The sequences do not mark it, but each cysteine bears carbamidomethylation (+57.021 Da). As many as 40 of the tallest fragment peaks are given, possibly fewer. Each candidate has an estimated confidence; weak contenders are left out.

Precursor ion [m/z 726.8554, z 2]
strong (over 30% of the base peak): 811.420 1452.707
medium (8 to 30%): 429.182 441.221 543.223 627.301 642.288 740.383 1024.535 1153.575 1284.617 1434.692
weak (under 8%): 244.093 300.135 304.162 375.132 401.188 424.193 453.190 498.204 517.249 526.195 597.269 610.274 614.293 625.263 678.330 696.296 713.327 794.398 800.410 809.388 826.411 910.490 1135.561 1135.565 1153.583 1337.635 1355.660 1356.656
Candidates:
* PAMENVALWHER, very strong
Formula: C64H97N19O18S
Monoisotopic mass: 1451.6980 Da
Precursor mass error: -1.2 ppm
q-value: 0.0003
Peak annotations: 244.09 EN internal | 300.14 b3+ | 304.16 y2+ | 375.13 MEN internal | 401.19 a4+ | 424.19 y3-NH3+ | 429.18 b4+ | 441.22 y3+ | 453.19 WHE internal | 526.20 b5-NH3+ | 543.22 b5+ | 610.27 y4-NH3+ | 614.29 a6+ | 625.26 b6-NH3+ | 627.30 y4+ | 642.29 b6+ | 678.33 y11++ | 696.30 b7-NH3+ | 713.33 b7+ | 740.38 y5+ | 794.40 y6-NH3+ | 809.39 b8-NH3+ | 811.42 y6+ | 826.41 b8+ | 910.49 y7+ | 1024.54 y8+ | 1135.57 y9-H2O+ | 1153.58 y9+ | 1284.62 y10+ | 1337.64 y11-H2O+ | 1355.66 y11+ | 1452.71 p+

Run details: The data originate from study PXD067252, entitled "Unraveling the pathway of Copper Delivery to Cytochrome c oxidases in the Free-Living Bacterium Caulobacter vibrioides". organism=Caulobacter vibrioides NA1000. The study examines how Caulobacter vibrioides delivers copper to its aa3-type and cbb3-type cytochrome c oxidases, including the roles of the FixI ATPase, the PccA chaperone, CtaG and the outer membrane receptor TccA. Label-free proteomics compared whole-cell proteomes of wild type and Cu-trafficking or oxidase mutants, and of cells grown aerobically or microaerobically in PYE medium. Sample details: strain: NA1000; material: whole cells. Proteins were proteolysed with trypsin. Recorded on timsTOF Pro.